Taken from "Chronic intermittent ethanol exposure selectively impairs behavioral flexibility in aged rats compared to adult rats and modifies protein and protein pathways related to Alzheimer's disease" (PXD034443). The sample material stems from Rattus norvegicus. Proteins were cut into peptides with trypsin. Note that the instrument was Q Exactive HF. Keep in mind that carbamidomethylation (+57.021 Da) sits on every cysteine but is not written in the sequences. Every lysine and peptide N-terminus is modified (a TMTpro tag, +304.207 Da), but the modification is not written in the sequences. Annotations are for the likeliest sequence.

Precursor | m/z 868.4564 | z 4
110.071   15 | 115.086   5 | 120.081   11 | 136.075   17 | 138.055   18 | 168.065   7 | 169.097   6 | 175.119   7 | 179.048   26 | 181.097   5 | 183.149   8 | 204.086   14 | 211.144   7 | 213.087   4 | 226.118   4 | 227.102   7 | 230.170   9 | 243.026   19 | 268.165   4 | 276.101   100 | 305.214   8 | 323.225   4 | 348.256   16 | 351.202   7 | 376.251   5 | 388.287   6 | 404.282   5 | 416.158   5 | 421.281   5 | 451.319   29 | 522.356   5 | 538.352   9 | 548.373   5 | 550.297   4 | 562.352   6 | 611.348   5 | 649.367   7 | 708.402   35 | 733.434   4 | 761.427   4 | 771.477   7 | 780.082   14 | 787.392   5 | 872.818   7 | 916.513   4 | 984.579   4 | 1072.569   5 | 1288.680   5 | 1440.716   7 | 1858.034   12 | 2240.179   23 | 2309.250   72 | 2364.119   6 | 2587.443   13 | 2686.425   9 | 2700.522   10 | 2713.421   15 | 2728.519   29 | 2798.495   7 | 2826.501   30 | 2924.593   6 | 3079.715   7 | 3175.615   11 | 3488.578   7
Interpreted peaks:
y(1) 179.048
y(2) 276.101
b(1) 376.251
b(9) 1288.680
b(11) 1858.034
y(4)-H2O 416.158
b(15)-H3PO4 2309.250
a(1) 348.256
int(PLG) 268.165
int(PPLL) 421.281
imm(H) 110.071
imm(F) 120.081
imm(Y) 136.075
tag ion 305.214
Likeliest peptide: AEVSSSIYFHKPRES(+79.97)PPLLPLGTPC (confidence 70%) / AEVSSSIYFHKPRESPPLLPLGT(+79.97)PC (confidence 5%) / AEVS(+79.97)SSIYFHKPRESPPLLPLGTPC (confidence 5%) / another sequence or form (confidence 20%)
The fragments leave the site open.
From protein: G-protein coupled receptor 37-like 1 (Gpr37l1, Q9QYC5)
Observed mass: 3469.796 Da